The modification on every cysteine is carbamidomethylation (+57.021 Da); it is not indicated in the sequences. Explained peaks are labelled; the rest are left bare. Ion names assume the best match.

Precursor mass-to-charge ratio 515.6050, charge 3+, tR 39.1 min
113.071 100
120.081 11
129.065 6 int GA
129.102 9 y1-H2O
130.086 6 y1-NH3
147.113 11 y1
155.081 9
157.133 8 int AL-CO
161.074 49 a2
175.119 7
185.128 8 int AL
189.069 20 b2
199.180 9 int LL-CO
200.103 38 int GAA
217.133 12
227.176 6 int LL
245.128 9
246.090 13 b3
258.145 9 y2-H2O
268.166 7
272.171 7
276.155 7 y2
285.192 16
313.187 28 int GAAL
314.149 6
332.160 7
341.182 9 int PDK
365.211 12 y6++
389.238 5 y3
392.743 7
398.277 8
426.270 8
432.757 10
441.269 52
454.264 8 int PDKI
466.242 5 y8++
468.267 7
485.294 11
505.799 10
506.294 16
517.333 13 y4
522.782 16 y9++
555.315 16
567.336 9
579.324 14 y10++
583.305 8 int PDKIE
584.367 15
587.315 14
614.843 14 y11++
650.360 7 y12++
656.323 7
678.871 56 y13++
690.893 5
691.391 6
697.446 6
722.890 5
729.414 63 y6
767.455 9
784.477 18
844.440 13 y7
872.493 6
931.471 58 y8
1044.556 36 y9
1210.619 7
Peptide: GMGAALLSDPDKIEK (prob. 0.99)
Molecular formula: C66H113N17O23S
Error: +1.0 ppm
Bond coverage: 12 of 14
Order taken from the database: G1-M2, P10-D11

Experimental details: The sample was taken from Homo sapiens. Fragmentation method: HCD.